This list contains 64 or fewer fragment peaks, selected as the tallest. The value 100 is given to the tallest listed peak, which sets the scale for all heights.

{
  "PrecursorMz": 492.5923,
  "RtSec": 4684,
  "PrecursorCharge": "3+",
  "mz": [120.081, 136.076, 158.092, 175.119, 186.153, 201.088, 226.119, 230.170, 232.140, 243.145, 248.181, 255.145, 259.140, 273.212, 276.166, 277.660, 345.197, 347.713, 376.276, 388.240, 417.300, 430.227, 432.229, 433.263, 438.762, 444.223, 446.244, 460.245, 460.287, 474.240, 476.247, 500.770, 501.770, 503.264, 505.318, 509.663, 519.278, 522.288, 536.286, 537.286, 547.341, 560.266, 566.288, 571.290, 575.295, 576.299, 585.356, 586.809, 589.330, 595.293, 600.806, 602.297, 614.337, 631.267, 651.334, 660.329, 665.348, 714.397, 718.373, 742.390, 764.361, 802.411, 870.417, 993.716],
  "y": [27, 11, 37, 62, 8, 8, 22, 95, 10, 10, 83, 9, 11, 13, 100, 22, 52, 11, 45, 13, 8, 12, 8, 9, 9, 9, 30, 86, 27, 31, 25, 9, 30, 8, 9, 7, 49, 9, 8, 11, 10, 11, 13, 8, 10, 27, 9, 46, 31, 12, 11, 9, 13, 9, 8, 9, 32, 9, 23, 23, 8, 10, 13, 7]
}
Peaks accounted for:
175.12 y_1
276.17 y_2
476.25 y_4
589.33 y_5
718.37 y_6
501.77 y_8(2+)
566.29 y_9(2+)
345.20 b_1
474.24 b_2
602.30 b_3
444.22 b_5(2+)
500.77 b_6(2+)
536.29 b_7(2+)
600.81 b_8(2+)
651.33 b_9(2+)
158.09 y_1-NH3
259.14 y_2-NH3
870.42 b_5-NH3
446.24 a_2
230.17 whole tag
Proposed peptide: [TMT6plex]-DEQREIAETR (prob. 99%)
PTMs: a TMT 6/10/11-plex tag on the N-terminus; Formula: C57[13C]4H103N18[15N]O23; Calculated monoisotopic mass: 1474.7579 Da; Explained intensity: 43%; Bond coverage: 9 of 9; From protein: N(6)-adenosine-methyltransferase non-catalytic subunit METTL14 (METTL14, Q9HCE5); Location: 39-48; Organism: Homo sapiens; Precursor neutral mass: 1474.755 Da; Order not fixed by the main ion series: none

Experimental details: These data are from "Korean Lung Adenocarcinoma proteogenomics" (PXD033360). Origin (species): Homo sapiens. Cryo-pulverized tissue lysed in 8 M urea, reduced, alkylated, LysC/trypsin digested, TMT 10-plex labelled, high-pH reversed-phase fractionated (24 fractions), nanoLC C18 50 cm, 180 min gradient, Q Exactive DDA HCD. Sample conditions: material: lung tissue; clinical group: never-smoker lung adenocarcinoma without EGFR or ALK alteration; extract: tryptic peptides, high-pH reversed-phase fraction, global proteome; fraction: 16. Digestion of the proteins employed trypsin. How were the spectra acquired? On Q Exactive, using HCD.